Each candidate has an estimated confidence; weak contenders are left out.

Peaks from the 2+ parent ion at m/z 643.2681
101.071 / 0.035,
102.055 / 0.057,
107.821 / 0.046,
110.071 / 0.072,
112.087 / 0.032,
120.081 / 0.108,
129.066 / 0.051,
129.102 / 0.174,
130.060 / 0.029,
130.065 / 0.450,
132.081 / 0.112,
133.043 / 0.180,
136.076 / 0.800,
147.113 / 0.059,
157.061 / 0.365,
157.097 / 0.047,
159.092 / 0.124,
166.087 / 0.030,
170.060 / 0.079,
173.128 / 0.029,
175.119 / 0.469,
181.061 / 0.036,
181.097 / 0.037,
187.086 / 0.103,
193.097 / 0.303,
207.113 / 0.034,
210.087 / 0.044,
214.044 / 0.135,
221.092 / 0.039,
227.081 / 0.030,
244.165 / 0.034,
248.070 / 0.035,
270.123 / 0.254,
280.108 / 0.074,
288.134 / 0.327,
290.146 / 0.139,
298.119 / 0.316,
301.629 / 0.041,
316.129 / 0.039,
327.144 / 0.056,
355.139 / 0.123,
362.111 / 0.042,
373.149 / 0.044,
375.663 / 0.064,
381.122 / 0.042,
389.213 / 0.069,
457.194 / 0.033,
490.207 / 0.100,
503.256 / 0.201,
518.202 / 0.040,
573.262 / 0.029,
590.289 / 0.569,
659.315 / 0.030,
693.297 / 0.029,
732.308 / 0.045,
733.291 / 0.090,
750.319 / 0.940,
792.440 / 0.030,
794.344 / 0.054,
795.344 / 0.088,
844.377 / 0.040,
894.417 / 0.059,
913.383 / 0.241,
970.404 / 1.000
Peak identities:
102.055: a1
112.087: immonium R-NH3
133.043: immonium C(cam)
136.076: immonium Y
159.092: immonium W
175.119: y1
193.097: internal-GY-CO
221.092: internal-GY
248.070: internal-C(cam)S
288.134: a2
290.146: y2
298.119: b2-H2O
316.129: b2
355.139: b3-H2O
362.111: internal-C(cam)SN
373.149: b3
375.663: y6 2+
381.122: internal-GYC(cam)
389.213: y3
457.194: y7 2+
503.256: y4
518.202: b4-H2O
573.262: y5-NH3
590.289: y5
732.308: y6-H2O
733.291: y6-NH3
750.319: y6
913.383: y7
970.404: y8
Suggested sequence: EWGYC(cam)SNVDR
P(correct): 0.99
Competing matches: -
Modified residues: carbamidomethylation on C5; Calculated mass: 1284.5193 Da; Error: +1.8 ppm; Bond coverage: 8 of 9; Measured neutral mass: 1284.522 Da; Stretches of unproven order: E1-W2

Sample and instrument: The origin of the sample is Xenopus laevis. Stage NF60 calvaria cleaned with collagenase/trypsin and dried, chondroitinase-treated, then extracted sequentially with 4 M guanidine (E1) and 0.5 M EDTA (E2). SP3 cleanup and trypsin digestion, reversed-phase nanoLC on UltiMate 3000 with Q Exactive HF-X, HCD. Experimental condition: material: calvaria bone (frontoparietal); time: stage NF60 (metamorphic tadpole). Digestion: trypsin. Instrument: Q Exactive HF-X (fragmentation by HCD).